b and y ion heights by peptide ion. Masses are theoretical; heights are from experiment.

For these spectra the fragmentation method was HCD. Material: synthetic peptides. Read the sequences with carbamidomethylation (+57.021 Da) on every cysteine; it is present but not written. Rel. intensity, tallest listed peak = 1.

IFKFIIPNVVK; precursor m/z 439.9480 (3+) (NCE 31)
147.113 0.11 = y1
246.181 0.08 = y2
261.160 0.09 = b2
278.676 0.27 = y5++
335.218 0.01 = y6++
345.250 0.20 = y3
389.255 0.14 = b3
459.293 0.12 = y4
529.342 0.03 = y9++
536.323 0.23 = b4
556.345 1.00 = y5
602.876 0.01 = y10++
649.407 0.33 = b5
669.429 0.06 = y6
762.491 0.03 = b6
782.513 0.03 = y7
929.582 0.09 = y8

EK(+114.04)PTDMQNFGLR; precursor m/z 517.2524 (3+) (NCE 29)
175.119 0.29 = y1
288.203 0.10 = y2
345.224 0.51 = y3
372.188 0.25 = b2
492.293 0.51 = y4
589.785 0.15 = y10++
606.336 1.00 = y5
685.315 0.29 = b5
734.394 0.35 = y6
816.356 0.16 = b6
944.414 0.07 = b7

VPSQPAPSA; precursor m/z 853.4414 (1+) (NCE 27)
197.128 0.06 = b2
274.140 0.60 = y3
284.160 0.02 = b3
345.177 0.04 = y4
412.219 0.52 = b4
442.230 0.92 = y5
509.272 0.07 = b5
570.288 0.06 = y6
580.309 1.00 = b6
657.320 0.03 = y7
677.362 0.03 = b7
754.373 0.20 = y8
764.394 0.07 = b8